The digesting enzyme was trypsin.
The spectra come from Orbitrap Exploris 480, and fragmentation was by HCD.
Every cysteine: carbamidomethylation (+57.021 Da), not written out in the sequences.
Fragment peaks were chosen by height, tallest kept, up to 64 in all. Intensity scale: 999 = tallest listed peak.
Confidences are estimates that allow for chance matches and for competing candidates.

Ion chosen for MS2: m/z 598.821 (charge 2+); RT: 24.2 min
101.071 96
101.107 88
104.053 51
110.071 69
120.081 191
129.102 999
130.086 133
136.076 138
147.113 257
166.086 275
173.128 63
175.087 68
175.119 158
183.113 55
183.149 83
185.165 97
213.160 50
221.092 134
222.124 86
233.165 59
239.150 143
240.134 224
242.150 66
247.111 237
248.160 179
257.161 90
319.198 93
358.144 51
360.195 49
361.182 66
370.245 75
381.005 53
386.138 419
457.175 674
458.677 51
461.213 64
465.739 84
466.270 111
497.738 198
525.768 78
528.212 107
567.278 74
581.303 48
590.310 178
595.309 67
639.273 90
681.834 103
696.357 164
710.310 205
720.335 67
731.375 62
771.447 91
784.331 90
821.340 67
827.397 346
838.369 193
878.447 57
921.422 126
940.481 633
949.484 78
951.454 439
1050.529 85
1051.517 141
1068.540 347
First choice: KQIMTEFATK [confident]
Modifications: none
Chemical formula: C53H89N13O16S
Calculated mass: 1195.6271 Da
Intensity explained: 50%
Bonds covered: 9 of 9
Species: Streptomyces albidoflavus
Fragment assignments: imm Q = 101.071 | a1+ = 101.107 | imm M = 104.053 | imm F = 120.081 | y1-H2O+ = 129.102 | y1-NH3+ = 130.086 | y1+ = 147.113 | b2-H2O+ = 239.150 | b2-NH3+ = 240.134 | y2+ = 248.160 | b2+ = 257.161 | y3+ = 319.198 | b3+ = 370.245 | y4+ = 466.270 | b9++ = 525.768 | prec-NH3++ = 590.310 | y5+ = 595.309 | y6+ = 696.357 | b6+ = 731.375 | y7+ = 827.397 | b7+ = 878.447 | y8+ = 940.481 | b8+ = 949.484 | b9+ = 1050.529 | y9-NH3+ = 1051.517 | y9+ = 1068.540
Probably mixed in: VM(ox)LQAYDEGR [z=2] - y1+ = 175.119 | b2+ = 247.111 | b3+ = 360.195 | y3+ = 361.182 | y5+ = 639.273 | y6+ = 710.310 | y7+ = 838.369 | y8+ = 951.454